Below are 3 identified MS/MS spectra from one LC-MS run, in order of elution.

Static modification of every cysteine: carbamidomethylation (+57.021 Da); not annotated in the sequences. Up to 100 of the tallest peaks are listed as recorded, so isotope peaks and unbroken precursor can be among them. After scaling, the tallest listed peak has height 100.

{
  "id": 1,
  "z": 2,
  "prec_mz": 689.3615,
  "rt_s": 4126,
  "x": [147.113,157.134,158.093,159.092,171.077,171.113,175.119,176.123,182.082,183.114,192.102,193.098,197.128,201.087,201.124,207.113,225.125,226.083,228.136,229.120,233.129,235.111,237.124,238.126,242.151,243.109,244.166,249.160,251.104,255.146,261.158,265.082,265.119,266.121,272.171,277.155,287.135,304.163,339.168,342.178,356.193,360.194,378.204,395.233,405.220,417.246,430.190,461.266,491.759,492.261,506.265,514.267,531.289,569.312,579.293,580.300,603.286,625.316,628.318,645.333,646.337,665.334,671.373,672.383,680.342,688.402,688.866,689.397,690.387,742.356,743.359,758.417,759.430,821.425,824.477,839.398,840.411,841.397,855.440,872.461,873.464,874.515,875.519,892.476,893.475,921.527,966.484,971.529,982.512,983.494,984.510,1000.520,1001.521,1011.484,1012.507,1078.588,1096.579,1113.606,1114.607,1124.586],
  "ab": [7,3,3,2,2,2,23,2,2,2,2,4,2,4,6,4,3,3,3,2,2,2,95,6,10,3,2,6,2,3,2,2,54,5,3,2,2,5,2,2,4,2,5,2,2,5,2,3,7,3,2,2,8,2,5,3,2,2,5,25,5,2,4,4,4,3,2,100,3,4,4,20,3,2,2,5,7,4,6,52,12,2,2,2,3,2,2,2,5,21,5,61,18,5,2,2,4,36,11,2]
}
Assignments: 175.12: y(1) +R; 304.16: y(2) +E; 417.25: y(3) +L; 531.29: y(4) +N; 645.33: y(5) +N; 758.42: y(6) +L; 872.46: y(7) +N; 1000.52: y(8) +Q; 1113.61: y(9) +I; 265.12: b(2) +TY; 378.20: b(3) +I; 506.27: b(4) +Q; 158.09: y(1)-17; 287.14: y(2)-17; 514.27: y(4)-17; 855.44: y(7)-17; 982.51: y(8)-18; 983.49: y(8)-17; 491.76: y(8)-18^2; 1096.58: y(9)-17; 360.19: b(3)-18; 237.12: a(2); 228.14: int NL; 242.15: int IQ; 243.11: int QN; 249.16: int YI-28; 277.16: int YI; 342.18: int NLN; 356.19: int IQN; 176.12: y(1) iso1; 238.13: a(2) iso1; 266.12: b(2) iso1; 492.26: y(8)-18^2 iso1; 646.34: y(5) iso1; 873.46: y(7) iso1; 1001.52: y(8) iso1; 1114.61: y(9) iso1
Match: TYIQNLNNLER
Certainty: high, 99%
Competing matches: nothing close

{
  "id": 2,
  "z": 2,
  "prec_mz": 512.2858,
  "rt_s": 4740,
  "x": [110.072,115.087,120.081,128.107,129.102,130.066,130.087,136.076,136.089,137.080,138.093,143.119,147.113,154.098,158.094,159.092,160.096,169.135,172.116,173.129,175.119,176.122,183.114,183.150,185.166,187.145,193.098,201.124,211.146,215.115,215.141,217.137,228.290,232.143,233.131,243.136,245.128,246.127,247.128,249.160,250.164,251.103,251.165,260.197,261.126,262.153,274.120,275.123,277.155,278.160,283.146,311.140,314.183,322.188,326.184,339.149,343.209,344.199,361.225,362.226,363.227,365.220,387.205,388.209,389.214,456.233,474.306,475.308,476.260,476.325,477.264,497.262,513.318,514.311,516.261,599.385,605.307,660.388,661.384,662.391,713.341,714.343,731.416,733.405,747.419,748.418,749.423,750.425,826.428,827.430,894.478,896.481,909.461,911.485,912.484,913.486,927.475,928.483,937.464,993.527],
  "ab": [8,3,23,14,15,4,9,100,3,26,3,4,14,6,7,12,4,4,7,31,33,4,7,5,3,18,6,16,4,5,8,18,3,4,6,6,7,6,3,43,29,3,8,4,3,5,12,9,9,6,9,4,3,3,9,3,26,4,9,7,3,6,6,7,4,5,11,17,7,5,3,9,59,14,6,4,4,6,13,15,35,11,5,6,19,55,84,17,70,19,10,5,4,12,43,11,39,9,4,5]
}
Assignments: 175.12: y(1) +R; 262.15: y(2) +S; 361.23: y(3) +V; 474.31: y(4) +I; 660.39: y(5) +W; 747.42: y(6) +S; 277.16: b(2) +IY; 158.09: y(1)-17; 245.13: y(2)-17; 343.21: y(3)-18; 344.20: y(3)-17; 322.19: y(5)-17^2; 249.16: a(2); 387.21: int SWI; 136.08: immonium Y; 159.09: immonium W; 137.08: immonium Y iso1; 160.10: immonium W iso1; 176.12: y(1) iso1
Match: IYSWIVSR
Certainty: high, 99%
Competing matches: nothing close

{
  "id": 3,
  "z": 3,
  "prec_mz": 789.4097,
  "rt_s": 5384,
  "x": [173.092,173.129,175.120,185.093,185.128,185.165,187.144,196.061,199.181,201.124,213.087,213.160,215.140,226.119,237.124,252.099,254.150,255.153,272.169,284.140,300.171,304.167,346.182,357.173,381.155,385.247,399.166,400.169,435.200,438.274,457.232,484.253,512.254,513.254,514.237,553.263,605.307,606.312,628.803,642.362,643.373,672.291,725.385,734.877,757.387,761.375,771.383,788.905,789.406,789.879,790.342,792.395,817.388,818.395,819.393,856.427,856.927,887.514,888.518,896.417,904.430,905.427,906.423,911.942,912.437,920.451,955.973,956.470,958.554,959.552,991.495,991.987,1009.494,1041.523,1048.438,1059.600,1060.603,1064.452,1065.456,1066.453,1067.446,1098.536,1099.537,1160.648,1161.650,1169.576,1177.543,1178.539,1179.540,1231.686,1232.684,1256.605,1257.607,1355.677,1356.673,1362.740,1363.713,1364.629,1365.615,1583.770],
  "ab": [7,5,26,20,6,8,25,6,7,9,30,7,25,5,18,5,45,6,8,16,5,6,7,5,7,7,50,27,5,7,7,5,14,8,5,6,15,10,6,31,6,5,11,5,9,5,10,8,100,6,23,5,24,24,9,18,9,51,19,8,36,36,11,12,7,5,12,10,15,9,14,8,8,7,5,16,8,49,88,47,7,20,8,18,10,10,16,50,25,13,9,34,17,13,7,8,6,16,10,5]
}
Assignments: 175.12: y(1) +R; 304.17: y(2) +E; 642.36: y(6); 757.39: y(7) +D; 1041.52: y(9) +HF; 1098.54: y(10) +G; 1169.58: y(11) +A; 1256.61: y(12) +S; 628.80: y(12)^2; 1355.68: y(13) +V; 734.88: y(14)^2 +L; 1583.77: y(15) +D; 792.40: y(15)^2; 856.43: y(17)^2 +GA; 920.45: y(18)^2 +Q; 955.97: y(19)^2 +A; 991.50: y(20)^2 +A; 173.09: b(2) +AT; 385.25: b(4) +VL; 512.25: y(9)-18^2; 911.94: y(18)-17^2; 254.15: b(3)-18; 438.27: b(5)-18; 789.41: parent^3; 226.12: int GPA; 255.15: b(3)-18 iso1; 856.93: y(17)^2 iso1; 912.44: y(18)-17^2 iso1; 956.47: y(19)^2 iso1; 1099.54: y(10) iso1; 1257.61: y(12) iso1; 1356.67: y(13) iso1
Match: ATVLAAQGADLVSAGHFDGPAIER
Certainty: high, 99%
Competing matches: nothing close
Another precursor seems to contribute: DPWLCSPDAVMER, 2+, precursor 788.35. Ions: 213.09: b(2); 399.17: b(3); 435.20: y(3); 605.31: y(5); 817.39: y(7); 1064.45: y(9); 1177.54: y(10)

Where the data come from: The sample was taken from Bombyx mori. Developmental time course of the silkworm Bombyx mori covering egg, larval, pupal and adult stages, profiled by paired proteomics and 3' RNA-seq from the same whole-animal samples. Five pooled replicates per timepoint were measured by label-free single-shot proteomics to characterise stage-specific protein dynamics and compare them with transcripts and with Drosophila melanogaster. Recorded for this sample: material: whole animal; time: pupa, day 3 post-pupation; stage: pupa. The protease here was trypsin. Setup: Orbitrap Exploris 480, HCD.